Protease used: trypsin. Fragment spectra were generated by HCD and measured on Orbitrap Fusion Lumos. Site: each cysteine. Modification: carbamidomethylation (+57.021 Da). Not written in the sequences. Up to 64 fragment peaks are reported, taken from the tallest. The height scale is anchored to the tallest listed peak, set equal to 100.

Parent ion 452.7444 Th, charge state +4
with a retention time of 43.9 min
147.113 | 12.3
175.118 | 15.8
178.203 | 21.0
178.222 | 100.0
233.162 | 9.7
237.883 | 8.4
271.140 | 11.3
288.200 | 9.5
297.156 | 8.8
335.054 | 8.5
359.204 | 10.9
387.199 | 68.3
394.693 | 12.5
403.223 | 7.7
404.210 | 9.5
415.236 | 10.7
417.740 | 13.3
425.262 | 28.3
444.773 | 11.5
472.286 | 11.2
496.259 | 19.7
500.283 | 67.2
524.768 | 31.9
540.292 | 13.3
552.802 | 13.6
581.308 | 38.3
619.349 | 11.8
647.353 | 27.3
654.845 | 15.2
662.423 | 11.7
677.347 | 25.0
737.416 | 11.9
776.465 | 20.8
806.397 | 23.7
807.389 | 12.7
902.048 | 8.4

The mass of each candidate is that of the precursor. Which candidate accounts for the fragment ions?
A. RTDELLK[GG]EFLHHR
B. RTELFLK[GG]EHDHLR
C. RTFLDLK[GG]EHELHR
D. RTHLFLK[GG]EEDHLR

Answer: B, RTELFLK[GG]EHDHLR.

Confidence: firm, 99%
Fragment assignments: 175.118 [y1]; 288.200 [y2]; 425.262 [y3]; 540.292 [y4]; 677.347 [y5]; 806.397 [y6]; 524.768 [y7²⁺]; 581.308 [y8²⁺]; 654.845 [y9²⁺]; 387.199 [b3]; 500.283 [b4]; 647.353 [b5]; 394.693 [y6-H2O²⁺]; 359.204 [a3]; 472.286 [a4]